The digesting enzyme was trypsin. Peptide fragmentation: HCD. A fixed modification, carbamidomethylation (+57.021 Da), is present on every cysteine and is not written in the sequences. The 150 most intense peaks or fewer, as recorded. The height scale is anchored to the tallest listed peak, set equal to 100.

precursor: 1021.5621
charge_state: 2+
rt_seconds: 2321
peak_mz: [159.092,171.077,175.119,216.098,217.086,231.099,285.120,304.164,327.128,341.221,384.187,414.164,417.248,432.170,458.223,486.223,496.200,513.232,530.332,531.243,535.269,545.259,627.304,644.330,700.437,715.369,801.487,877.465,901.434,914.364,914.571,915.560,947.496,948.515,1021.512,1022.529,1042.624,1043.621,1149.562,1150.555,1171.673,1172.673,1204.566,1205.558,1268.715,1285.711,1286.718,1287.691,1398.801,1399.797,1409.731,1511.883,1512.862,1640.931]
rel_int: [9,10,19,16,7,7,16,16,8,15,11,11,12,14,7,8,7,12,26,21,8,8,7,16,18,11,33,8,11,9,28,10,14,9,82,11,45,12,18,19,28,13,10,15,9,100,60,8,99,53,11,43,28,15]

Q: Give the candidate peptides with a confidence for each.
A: VSNTEIINEQITGILIER, probability 99%

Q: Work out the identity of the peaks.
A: 175.119 y1, 216.098 internal NT, 231.099 internal TE, 304.164 y2, 341.221 internal IIN, 384.187 b4-H2O, 417.248 y3, 458.223 internal NTEI, 513.232 b5-H2O, 530.332 y4, 531.243 b5, 627.304 b6-NH3, 644.330 b6, 700.437 y6, 801.487 y7, 914.571 y8, 1042.624 y9, 1043.621 y9 iso1, 1171.673 y10, 1172.673 y10 iso1, 1285.711 y11, 1286.718 y11 iso1, 1398.801 y12, 1399.797 y12 iso1, 1511.883 y13, 1640.931 y14

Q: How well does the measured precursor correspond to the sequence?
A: Computed m/z 1021.5600, giving +2.0 ppm error.

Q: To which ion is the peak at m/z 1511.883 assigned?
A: The peak at m/z 1511.883 comes from y13, that is, the last 13 residues (IINEQITGILIER), charge 1+.

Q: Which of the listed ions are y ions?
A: y1, y2, y3, y4, y6, y7, y8, y9, y10, y11, y12, y13 and y14.

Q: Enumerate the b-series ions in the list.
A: b5 and b6.